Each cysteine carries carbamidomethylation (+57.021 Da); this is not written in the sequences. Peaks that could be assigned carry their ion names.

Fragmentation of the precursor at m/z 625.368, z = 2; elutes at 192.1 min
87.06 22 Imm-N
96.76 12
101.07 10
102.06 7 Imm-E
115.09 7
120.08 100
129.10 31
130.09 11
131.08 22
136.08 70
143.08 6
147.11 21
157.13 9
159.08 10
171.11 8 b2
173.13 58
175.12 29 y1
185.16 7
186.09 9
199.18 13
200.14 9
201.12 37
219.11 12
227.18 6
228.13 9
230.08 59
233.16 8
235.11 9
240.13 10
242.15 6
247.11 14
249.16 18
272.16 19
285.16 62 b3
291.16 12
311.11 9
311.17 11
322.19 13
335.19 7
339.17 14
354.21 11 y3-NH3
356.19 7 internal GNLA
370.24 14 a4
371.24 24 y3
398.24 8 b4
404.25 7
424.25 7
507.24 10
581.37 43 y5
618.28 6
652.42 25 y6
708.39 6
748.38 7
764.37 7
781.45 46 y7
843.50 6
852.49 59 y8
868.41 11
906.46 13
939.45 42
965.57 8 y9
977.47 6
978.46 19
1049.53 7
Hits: {"LGNLAEAPIPVR": "confident, 99%"}
PTMs: none
Monoisotopic mass: 1248.7190 Da
Share of listed intensity explained: 31%
Bond coverage: 8 of 11
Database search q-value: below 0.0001
Stretches of unproven order: L1-G2, P8-I9, P10-V11

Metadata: Organism(s): Trichoplax sp. H2. The sample: material: whole animals. The sample was digested using trypsin. Fragmentation was carried out by HCD, with Q Exactive as the instrument.